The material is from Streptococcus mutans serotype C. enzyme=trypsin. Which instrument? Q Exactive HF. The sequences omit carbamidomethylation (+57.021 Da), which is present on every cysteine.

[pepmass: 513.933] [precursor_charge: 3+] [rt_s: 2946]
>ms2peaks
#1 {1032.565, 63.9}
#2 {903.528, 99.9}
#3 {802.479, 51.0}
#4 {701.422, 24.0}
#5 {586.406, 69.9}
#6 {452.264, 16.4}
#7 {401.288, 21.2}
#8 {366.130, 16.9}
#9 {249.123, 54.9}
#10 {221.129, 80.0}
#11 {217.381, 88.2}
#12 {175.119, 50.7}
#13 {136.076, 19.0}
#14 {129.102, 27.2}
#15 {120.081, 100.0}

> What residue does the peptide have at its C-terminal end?
R, that is, arginine.

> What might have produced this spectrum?
1. AGMTFETTDGKLIR (99%)

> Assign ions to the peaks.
{"y1": 175.12, "y3": 401.29, "y5": 586.41, "y6": 701.42, "y7": 802.48, "y8": 903.53, "y8^2": 452.26, "y9": 1032.57, "int. TF-CO": 221.13, "int. TF": 249.12, "imm(F)": 120.08}

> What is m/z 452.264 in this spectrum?
m/z 452.264 corresponds to y8^2, i.e. the last 8 residues (TTDGKLIR), charge 2+.

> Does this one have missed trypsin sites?
After K11; 1 in total.

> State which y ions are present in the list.
y1, y3, y5, y6, y7, y8 and y9.